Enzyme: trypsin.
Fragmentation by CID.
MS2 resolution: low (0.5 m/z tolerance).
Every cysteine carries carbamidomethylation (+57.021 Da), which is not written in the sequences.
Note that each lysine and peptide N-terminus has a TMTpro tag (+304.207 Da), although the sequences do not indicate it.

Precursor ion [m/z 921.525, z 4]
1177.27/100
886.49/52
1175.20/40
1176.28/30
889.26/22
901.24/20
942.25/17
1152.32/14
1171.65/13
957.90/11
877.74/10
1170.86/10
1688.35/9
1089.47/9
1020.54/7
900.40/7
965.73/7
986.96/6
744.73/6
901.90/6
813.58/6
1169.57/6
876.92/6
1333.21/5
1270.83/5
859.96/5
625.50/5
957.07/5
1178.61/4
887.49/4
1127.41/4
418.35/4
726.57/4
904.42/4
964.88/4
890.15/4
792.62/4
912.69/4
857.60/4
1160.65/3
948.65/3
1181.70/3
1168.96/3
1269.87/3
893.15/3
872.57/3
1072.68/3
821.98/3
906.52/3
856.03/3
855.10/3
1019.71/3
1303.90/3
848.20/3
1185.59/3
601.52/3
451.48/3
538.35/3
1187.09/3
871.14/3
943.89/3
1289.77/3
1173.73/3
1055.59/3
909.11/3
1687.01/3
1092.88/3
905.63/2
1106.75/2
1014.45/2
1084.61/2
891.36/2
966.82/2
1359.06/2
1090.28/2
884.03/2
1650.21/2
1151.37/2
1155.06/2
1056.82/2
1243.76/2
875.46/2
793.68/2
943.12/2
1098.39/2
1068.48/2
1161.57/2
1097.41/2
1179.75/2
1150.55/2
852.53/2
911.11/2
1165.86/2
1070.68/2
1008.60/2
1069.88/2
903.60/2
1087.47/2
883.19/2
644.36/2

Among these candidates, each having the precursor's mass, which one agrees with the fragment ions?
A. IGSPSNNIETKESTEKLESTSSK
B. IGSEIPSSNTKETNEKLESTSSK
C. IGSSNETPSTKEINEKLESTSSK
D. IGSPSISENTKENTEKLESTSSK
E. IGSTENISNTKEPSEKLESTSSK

E, that is, IGSTENISNTKEPSEKLESTSSK.

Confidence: firm, 99%
Ion assignments:
b1+ 418.35
y2+ 538.35
y3+ 625.50
y4+ 726.57
y5+ 813.58
b11++ 877.74
y16+++ or b6-NH3+ 889.26
y11++ 901.24
b6+ 906.52
b12++ 942.25
b18+++ 957.90
y12++ 965.73
b7+ 1019.71
y7+ 1055.59
b8+ 1106.75
y13++ 1181.70